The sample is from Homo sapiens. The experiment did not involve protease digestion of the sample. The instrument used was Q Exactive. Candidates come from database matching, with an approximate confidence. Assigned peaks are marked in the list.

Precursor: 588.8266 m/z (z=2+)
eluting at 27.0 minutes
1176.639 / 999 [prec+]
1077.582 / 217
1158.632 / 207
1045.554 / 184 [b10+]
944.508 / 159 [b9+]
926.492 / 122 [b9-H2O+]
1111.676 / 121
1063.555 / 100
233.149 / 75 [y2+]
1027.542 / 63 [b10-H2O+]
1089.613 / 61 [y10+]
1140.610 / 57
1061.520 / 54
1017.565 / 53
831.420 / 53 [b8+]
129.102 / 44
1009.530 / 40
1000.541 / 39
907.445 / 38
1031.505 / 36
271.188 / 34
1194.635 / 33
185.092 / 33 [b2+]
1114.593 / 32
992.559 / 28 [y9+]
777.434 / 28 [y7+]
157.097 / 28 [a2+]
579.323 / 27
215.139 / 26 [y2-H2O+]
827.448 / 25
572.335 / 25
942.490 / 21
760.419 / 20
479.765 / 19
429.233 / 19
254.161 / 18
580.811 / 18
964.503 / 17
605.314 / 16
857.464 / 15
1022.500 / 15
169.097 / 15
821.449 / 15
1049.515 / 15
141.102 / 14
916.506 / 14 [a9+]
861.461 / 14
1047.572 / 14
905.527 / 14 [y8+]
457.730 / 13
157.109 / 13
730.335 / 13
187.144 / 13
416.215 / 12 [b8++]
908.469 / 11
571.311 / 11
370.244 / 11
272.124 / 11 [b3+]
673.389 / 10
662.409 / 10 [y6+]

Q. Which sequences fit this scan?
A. {"SPSKDSTKLTL": "confident"}